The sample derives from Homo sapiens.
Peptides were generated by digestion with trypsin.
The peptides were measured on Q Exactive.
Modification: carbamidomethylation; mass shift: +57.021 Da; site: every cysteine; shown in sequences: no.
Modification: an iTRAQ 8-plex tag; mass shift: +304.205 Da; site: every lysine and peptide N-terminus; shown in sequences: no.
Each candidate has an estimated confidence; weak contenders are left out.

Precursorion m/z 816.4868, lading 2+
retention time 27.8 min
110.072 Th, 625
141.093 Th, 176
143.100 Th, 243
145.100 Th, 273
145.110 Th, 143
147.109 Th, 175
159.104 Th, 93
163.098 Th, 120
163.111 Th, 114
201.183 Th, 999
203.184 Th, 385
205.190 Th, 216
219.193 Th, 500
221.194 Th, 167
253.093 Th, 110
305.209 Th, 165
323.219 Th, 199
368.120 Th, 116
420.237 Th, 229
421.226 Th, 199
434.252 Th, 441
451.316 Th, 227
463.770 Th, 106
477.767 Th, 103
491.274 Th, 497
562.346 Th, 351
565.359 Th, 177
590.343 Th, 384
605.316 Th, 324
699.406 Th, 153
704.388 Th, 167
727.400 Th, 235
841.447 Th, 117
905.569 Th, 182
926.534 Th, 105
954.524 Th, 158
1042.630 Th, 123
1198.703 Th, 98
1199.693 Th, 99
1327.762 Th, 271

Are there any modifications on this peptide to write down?
No, nothing to report.

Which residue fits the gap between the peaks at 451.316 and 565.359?
Observed difference: 114.043. Matching residue: asparagine (N). Residue mass: 114.043.

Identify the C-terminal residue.
K, lysine.

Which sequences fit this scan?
{"EGVHGGLINK": "99%"}

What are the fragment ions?
110.07 → imm(H)
305.21 → whole tag
421.23 → b6^2
434.25 → b1
451.32 → y1
477.77 → b7^2
491.27 → b2
562.35 → a3
565.36 → y2
590.34 → b3
699.41 → a4
727.40 → b4
841.45 → b6
905.57 → y6
926.53 → a7
954.52 → b7
1042.63 → y7